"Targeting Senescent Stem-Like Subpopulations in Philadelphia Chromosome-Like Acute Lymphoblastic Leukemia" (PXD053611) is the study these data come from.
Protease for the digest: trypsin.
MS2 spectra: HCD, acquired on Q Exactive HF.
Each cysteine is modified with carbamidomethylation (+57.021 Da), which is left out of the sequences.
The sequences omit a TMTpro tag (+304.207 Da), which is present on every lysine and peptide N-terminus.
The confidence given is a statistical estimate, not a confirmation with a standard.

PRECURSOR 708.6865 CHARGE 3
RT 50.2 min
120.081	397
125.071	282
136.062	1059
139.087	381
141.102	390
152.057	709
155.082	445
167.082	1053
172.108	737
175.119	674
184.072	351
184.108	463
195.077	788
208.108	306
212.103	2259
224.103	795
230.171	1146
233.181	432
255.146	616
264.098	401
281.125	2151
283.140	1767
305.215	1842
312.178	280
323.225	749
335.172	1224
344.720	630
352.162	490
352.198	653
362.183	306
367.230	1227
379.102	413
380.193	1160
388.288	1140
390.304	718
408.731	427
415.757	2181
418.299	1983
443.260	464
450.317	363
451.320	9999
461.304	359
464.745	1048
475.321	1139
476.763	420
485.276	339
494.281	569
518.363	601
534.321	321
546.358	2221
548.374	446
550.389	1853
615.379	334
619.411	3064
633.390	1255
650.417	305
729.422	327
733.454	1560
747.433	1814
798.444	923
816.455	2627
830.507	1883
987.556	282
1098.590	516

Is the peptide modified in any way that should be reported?
Yep: phosphorylation on S6 and phosphorylation on S12.

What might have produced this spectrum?
LGASNS[+79.9663]PGQPNS[+79.9663]VK (very strong, 99%)

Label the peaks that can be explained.
ion	m/z
y1	451.320
y3-H3PO4	619.411
b6-H3PO4	816.455
internal-PN	212.103
b3	546.358
y5-H3PO4²⁺	415.757
b1	418.299
y5-H3PO4	830.507
y2	550.389
whole tag	305.215
b5	747.433
internal-PGQ	283.140
y4-H3PO4	733.454
b4	633.390
y4-H3PO4²⁺	367.230
internal-PGQP	380.193
b2	475.321
y5²⁺	464.745
a1	390.304
a3	518.363
b9-H3PO4	1098.590
internal-PN-CO	184.108
internal-PG	155.082
internal-NS[+79.9663]P	379.102
b4-H2O	615.379
b5-H2O	729.422